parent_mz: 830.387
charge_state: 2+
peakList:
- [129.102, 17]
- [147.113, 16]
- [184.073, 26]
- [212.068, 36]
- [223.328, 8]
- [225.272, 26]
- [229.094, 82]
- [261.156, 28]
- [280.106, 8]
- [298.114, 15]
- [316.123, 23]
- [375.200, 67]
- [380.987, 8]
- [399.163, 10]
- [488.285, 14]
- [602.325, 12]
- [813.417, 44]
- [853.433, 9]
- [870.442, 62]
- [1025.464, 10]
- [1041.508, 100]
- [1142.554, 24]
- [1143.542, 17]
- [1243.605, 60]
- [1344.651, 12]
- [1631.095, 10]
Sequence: NNSTTTGNGPNNINNK (99%)
Molecular formula: C64H106N24O28; Share of listed intensity explained: 84%; Backbone bonds with an ion: 12 of 15; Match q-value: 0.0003; Organism: Saccharomyces cerevisiae; Order not shown by the fragments: G7-N8, P10-N11
Peaks accounted for: [(129.10, "y(1)-H2O"), (147.11, "y(1)"), (212.07, "b(2)-NH3"), (229.09, "b(2)"), (261.16, "y(2)"), (298.11, "b(3)-H2O"), (316.12, "b(3)"), (375.20, "y(3)"), (399.16, "b(4)-H2O"), (488.29, "y(4)"), (602.33, "y(5)"), (813.42, "y(7)"), (870.44, "y(8)"), (1041.51, "y(10)"), (1142.55, "y(11)"), (1243.61, "y(12)"), (1344.65, "y(13)")]

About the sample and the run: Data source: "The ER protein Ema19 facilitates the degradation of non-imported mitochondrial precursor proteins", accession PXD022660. The study covers Chlamydomonas reinhardtii and Saccharomyces cerevisiae. The digest was prepared with trypsin. MS instrument: Q Exactive HF. Peaks come from MaxQuant's processed lists, in which most multiply charged fragments are given as 1+.